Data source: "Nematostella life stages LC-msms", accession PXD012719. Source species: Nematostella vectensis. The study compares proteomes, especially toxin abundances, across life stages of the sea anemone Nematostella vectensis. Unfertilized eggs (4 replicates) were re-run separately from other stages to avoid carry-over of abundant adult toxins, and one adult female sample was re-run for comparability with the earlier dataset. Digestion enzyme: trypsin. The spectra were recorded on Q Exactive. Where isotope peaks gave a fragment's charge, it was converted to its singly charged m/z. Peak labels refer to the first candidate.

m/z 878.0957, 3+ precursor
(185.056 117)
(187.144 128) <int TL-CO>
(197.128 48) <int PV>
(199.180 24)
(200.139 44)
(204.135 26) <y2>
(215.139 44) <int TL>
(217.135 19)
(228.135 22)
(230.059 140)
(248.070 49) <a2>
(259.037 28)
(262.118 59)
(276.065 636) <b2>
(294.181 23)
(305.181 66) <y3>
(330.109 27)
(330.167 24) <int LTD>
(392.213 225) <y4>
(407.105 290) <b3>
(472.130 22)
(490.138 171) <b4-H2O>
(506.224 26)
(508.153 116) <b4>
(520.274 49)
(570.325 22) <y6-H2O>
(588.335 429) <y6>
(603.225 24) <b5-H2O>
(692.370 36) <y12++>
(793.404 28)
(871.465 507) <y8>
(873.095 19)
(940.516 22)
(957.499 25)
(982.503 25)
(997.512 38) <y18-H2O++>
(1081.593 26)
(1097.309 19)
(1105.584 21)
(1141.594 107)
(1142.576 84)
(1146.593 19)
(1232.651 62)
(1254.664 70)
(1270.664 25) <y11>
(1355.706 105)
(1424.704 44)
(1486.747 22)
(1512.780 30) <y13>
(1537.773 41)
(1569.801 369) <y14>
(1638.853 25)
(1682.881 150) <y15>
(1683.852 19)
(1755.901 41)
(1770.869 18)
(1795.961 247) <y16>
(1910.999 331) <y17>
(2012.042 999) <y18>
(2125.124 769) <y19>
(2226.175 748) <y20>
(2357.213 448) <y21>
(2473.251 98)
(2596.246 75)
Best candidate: C(cam)DMTLTDLLGELQRDPWPVSTGK (99%)
PTMs: carbamidomethylation on C1
Theoretical neutral mass: 2631.2673 Da
Intensity explained: 81%
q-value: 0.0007
Protein match: Protein transport protein SEC23 (NEMVEDRAFT_v1g187740, A7SB00)
Position in protein: 240-262
Protein's organism: Nematostella vectensis
Measured neutral mass: 2631.265 Da